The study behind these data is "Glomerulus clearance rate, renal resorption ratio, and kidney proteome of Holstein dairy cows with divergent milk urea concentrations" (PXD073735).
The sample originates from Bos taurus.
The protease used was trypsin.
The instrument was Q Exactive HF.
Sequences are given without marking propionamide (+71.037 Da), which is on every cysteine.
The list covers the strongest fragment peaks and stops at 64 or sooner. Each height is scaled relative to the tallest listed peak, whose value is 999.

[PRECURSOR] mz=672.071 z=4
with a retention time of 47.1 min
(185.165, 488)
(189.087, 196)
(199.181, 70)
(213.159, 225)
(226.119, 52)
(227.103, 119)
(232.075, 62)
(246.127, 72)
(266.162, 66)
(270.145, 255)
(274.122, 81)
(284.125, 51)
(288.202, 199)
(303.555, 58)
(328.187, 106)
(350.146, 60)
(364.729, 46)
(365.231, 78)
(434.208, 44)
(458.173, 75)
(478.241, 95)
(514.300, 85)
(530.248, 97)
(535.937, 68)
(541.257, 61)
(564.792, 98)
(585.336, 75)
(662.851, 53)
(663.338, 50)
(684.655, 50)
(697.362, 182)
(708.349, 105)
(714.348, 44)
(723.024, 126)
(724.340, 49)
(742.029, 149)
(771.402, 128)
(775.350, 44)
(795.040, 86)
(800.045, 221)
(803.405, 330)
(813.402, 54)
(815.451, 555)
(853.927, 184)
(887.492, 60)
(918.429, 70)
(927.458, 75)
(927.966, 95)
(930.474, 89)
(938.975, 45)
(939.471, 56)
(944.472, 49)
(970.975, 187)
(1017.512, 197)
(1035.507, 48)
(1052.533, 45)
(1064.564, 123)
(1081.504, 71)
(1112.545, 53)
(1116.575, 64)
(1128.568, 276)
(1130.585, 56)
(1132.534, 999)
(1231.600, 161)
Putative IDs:
- STVCGPESFTPDHKPLM[Oxidation]GEAPELR (prob. 99%)
PTMs: oxidation on M17 | Theoretical neutral mass: 2684.2574 Da | Intensity explained: 42% | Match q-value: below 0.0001
Annotation: 189.087 -> b2, 270.145 -> b3-H2O, 284.125 -> internal-GPE, 288.202 -> y2, 350.146 -> internal-PDH, 458.173 -> internal-CGPE, 478.241 -> internal-PDHK, 514.300 -> y4, 535.937 -> y14^3+, 564.792 -> y10^2+, 585.336 -> y5, 697.362 -> y12^2+, 723.024 -> y19^3+, 742.029 -> y20^3+, 771.402 -> y7, 800.045 -> y21^3+, 803.405 -> y14^2+, 853.927 -> y15^2+, 918.429 -> y8, 927.458 -> y16^2+, 927.966 -> y16^2+ isotope, 938.975 -> y17-CH4SO^2+, 939.471 -> y17-CH4SO^2+ isotope, 970.975 -> y17^2+, 1035.507 -> y18^2+, 1112.545 -> y20^2+, 1128.568 -> y10